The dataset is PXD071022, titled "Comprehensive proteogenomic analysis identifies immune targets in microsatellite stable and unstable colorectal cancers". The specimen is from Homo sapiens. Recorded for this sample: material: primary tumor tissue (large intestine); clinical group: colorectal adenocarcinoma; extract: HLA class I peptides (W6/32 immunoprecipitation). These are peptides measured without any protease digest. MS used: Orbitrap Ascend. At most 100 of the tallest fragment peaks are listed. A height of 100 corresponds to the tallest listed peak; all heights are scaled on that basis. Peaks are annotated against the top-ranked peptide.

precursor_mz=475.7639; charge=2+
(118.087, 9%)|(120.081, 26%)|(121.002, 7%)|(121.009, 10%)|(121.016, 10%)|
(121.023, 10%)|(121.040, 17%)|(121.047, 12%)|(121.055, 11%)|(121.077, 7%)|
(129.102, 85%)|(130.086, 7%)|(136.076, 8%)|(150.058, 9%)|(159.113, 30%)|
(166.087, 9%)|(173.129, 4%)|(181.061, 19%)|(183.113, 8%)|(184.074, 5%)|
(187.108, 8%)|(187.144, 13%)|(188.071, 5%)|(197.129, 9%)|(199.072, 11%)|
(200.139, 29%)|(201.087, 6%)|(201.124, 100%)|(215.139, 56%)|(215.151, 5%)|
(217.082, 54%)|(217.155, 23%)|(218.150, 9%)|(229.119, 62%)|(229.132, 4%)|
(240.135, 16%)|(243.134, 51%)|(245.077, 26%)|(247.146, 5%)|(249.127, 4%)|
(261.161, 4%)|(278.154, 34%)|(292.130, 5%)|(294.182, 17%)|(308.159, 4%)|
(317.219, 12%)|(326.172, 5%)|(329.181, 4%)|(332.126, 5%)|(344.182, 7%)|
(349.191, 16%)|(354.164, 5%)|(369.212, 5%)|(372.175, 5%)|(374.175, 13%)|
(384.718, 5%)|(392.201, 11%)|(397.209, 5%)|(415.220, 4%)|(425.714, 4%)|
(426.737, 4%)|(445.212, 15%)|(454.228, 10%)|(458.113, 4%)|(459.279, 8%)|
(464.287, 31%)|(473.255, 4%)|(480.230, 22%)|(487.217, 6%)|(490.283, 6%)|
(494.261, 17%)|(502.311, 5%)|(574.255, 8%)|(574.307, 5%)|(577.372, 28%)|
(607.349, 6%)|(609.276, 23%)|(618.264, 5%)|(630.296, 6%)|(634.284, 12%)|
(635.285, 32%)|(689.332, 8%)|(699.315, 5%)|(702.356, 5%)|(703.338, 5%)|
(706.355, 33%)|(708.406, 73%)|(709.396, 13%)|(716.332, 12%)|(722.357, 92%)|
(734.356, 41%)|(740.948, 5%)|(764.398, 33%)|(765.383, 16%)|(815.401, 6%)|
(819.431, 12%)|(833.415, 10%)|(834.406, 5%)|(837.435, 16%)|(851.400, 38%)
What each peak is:
- 166.087: y_1
- 294.182: y_2
- 494.261: y_4
- 607.349: y_5
- 837.435: y_7
- 243.134: b_2
- 344.182: b_3
- 819.431: y_7-H2O
- 326.172: b_3-H2O
- 215.139: a_2
- 120.081: imm F
Possible sequences:
  IETLAEKF [99%]
Mods: none
Formula: C44H71N9O14
Calculated mass: 949.5120 Da
Precursor mass error: +1.3 ppm
Cleavages seen: 6 of 7
Species: Homo sapiens
Neutral mass: 949.513 Da
Probably co-isolated: VELEMAKM, 2+, precursor 475.74. Ions: y_1 150.058, b_2 229.119, y_2 278.154, y_3 349.191, y_4 480.230, y_5 609.276, y_6 722.357, y_7 851.400